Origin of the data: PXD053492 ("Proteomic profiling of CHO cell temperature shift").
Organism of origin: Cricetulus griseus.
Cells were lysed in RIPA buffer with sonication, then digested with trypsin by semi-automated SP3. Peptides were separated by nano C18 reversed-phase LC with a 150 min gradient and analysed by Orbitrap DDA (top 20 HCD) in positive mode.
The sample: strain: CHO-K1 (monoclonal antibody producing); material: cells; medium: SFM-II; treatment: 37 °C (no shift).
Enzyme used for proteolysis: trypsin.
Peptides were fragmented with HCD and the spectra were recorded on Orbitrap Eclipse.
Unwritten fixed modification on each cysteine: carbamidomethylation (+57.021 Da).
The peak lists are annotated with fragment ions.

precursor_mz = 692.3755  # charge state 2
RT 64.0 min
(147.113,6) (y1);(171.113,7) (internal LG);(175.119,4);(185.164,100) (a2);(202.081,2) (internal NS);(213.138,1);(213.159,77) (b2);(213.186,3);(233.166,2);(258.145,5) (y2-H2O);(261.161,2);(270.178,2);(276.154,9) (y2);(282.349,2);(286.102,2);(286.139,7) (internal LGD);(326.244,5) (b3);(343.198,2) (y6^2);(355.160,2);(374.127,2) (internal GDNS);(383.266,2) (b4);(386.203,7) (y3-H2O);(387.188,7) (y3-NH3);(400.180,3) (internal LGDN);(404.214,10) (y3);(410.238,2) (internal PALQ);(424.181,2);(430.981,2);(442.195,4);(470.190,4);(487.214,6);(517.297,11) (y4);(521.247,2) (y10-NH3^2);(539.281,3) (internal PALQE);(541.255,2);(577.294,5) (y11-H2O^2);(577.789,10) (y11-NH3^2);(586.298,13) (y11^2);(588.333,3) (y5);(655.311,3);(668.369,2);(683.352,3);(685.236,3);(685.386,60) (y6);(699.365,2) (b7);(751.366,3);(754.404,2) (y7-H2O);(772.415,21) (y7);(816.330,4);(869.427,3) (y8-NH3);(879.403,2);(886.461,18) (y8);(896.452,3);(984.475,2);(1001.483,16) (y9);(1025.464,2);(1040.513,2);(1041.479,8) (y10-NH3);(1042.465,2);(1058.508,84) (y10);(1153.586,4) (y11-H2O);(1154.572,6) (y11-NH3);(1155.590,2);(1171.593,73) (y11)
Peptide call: LVLGDNSPALQEK
Assignment confidence: high, 99%
PTMs: none
Formula: C60H102N16O21
Calculated mass: 1382.7405 Da
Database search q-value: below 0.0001
Protein: Aspartate aminotransferase (Got1, G3GZZ0)
Location: 87-99
Order not shown by the fragments: L1-V2